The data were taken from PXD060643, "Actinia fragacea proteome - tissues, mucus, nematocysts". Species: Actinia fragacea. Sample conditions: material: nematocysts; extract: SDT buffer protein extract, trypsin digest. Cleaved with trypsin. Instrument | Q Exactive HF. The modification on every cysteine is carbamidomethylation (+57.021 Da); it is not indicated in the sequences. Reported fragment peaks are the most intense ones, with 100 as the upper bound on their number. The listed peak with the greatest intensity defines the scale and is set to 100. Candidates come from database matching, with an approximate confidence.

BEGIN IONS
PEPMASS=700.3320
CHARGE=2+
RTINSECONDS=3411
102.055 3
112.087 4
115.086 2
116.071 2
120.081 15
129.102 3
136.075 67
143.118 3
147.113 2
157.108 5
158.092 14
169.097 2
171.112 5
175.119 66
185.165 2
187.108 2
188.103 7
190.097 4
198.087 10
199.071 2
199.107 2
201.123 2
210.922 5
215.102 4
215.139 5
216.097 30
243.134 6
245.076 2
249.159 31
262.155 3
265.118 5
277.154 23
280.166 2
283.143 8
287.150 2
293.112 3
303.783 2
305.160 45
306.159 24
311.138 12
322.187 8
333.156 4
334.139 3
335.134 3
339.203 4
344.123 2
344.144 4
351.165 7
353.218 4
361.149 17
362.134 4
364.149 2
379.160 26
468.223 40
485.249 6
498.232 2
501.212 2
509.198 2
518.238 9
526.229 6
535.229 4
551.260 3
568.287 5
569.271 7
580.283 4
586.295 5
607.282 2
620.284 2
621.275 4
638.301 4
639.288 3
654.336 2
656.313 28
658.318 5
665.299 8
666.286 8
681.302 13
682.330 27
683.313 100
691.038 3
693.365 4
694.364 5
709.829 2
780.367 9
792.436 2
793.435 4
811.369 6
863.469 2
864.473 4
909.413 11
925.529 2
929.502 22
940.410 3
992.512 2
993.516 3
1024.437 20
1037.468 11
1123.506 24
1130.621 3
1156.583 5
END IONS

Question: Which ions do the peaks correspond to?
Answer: 136.075 imm Y, 175.119 y1, 249.159 a2, 1123.506 y9, 306.159 y2, 277.154 b2, 1024.437 y8, 158.092 y1-NH3, 681.302 y5, 909.413 y7, 780.367 y6, 518.238 y4, 157.108 y1-H2O, 344.144 VDE internal, 112.087 imm R-NH3, 102.055 imm E, 501.212 y4-NH3

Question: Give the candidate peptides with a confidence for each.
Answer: YLVDEVYPDMR, 99%

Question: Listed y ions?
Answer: y1, y2, y4, y5, y6, y7, y8 and y9.

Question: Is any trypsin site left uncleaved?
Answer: Count: 0.

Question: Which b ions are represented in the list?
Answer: b2.